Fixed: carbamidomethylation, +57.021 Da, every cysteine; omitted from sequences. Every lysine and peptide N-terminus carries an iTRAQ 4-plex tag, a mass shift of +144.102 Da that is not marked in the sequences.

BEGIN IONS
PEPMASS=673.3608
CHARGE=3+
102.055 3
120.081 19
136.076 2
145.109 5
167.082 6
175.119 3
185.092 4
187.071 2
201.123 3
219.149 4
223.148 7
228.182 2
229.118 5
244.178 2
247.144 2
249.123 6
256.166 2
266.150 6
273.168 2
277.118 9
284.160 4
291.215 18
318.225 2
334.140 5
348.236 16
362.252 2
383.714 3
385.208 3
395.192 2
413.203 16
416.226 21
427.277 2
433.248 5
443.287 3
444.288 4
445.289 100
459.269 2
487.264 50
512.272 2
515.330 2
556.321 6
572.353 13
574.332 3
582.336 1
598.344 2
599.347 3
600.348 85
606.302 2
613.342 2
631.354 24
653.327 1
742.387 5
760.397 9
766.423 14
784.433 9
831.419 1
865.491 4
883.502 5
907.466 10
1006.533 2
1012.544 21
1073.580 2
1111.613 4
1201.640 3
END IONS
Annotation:
102.055	imm(E)
120.081	imm(F)
145.109	cleaved tag
167.082	internal-PS-H2O
185.092	internal-PS
187.071	internal-DA
201.123	internal-VE-CO
219.149	internal-VF-CO
223.148	y3++
229.118	internal-VE
244.178	b1
247.144	internal-VF
249.123	internal-FE-CO
266.150	internal-PSV-H2O
277.118	internal-FE
284.160	internal-PSV
291.215	y1
334.140	internal-FEG
348.236	y2
413.203	internal-PSVE
416.226	b3
427.277	y3-H2O
445.289	y3
459.269	a4
487.264	b4
512.272	internal-PSVEV
556.321	y4-H2O
572.353	a5
574.332	y4
582.336	b5-H2O
600.348	b5
613.342	y5-H2O
631.354	y5
742.387	y6-H2O
760.397	y6
784.433	b7
865.491	b8-H2O
883.502	b8
907.466	y7
1006.533	y8
1012.544	b9
1111.613	b10
Top candidate: VGDAIPSVEVFEGEPGK
Certainty: 0.99
Mods: only the fixed ones
Chemical formula: C85[13C]6H144N20[15N]2O29
Mass error: -0.3 ppm
Taxon: Mus musculus
Measured neutral mass: 2017.061 Da

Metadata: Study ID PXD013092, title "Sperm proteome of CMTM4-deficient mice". Derived from Mus musculus. The digest was prepared with trypsin. The mass spectrometer used for acquisition was Q Exactive.